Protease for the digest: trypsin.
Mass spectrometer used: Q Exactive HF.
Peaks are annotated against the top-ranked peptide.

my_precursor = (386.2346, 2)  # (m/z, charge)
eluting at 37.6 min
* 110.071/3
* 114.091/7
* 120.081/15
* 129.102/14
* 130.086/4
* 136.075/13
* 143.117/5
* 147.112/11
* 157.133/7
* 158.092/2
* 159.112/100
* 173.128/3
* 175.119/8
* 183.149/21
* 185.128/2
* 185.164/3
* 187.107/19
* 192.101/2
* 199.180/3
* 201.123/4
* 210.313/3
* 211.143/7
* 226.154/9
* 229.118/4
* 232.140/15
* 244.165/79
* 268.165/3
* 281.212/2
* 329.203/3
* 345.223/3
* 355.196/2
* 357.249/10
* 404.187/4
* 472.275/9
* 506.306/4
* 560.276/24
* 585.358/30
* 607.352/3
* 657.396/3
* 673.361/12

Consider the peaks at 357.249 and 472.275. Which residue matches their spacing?
Gap 115.026: aspartate (D), residue mass 115.027.

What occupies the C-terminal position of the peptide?
Residue: lysine (K).

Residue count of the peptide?
Length: 7 residues.

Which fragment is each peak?
y1+: 147.112
y2+: 244.165
y3+: 357.249
y4+: 472.275
y5+: 585.358
b2+: 187.107
y1-H2O+: 129.102
y1-NH3+: 130.086
y2-H2O+: 226.154
a2+: 159.112
IP-CO internal: 183.149
LD-CO internal: 201.123
IP internal: 211.143
LD internal: 229.118

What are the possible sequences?
1) SVLDIPK	98%

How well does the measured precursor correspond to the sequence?
Compared with the calculated m/z (386.2342), the error amounts to +1.1 ppm.

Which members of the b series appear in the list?
b2.